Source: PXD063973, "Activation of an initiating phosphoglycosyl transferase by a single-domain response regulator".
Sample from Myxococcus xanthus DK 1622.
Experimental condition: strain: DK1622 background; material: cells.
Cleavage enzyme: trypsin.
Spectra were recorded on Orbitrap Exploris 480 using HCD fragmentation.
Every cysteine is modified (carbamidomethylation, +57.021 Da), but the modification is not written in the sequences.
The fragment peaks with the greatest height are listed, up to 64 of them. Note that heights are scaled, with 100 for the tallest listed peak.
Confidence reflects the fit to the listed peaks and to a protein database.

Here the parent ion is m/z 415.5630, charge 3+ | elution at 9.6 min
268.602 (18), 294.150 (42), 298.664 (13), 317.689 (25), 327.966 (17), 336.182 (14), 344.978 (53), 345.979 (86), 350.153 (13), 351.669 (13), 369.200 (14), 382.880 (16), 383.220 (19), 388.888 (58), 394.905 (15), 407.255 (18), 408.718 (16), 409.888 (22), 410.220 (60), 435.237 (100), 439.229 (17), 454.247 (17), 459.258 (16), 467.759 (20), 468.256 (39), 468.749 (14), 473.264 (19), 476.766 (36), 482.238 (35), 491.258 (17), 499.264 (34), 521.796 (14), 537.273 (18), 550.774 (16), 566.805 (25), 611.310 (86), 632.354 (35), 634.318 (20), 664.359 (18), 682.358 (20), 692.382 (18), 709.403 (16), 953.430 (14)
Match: ERPLDAKPYR 0.90
Monoisotopic mass: 1243.6673 Da; Precursor error: -0.1 ppm; Explained intensity: 23%; Bonds covered: 4 of 9; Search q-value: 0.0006; Source protein: Tetratricopeptide repeat protein (MXAN_1423, Q1DCE3); Protein's organism: Myxococcus xanthus
Fragment ions:
- y3, 435.237
- y5++, 317.689
- b5, 611.310
- b6, 682.358
- b8++, 454.247
- parent-NH3+++, 409.888